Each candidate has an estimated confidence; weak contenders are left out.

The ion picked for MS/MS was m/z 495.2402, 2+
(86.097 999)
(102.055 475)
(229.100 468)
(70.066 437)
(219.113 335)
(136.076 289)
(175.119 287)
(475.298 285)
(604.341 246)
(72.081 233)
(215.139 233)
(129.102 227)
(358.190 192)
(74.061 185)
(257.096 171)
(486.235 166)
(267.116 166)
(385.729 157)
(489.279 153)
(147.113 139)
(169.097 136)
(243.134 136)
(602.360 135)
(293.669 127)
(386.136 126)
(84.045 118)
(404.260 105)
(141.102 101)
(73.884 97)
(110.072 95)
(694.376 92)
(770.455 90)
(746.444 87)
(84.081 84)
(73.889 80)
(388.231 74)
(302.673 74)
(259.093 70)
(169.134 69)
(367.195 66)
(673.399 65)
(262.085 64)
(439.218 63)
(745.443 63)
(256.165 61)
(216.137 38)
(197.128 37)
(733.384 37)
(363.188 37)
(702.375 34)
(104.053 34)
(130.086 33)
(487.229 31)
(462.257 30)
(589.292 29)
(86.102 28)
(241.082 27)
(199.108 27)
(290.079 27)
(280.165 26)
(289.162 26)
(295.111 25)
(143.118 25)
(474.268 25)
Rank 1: C[+39.9949]LEEATKR, 55%
Neutral mass: 988.466 Da
Fragment assignments:
74.061 → T immonium
84.045 → E-H2O immonium
84.081 → K-NH3 immonium
86.097 → L/I immonium
102.055 → E immonium
175.119 → y1
229.100 → a2
257.096 → b2
293.669 → y5-H2O++
302.673 → y5++
358.190 → y6-H2O++
367.195 → y6++
386.136 → b3
404.260 → y3
475.298 → y4
486.235 → parent-H2O++
604.341 → y5
733.384 → y6

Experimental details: Taxonomy: Nematostella vectensis. Digestion enzyme: trypsin. Precursors were fragmented using HCD; instrument: Q Exactive.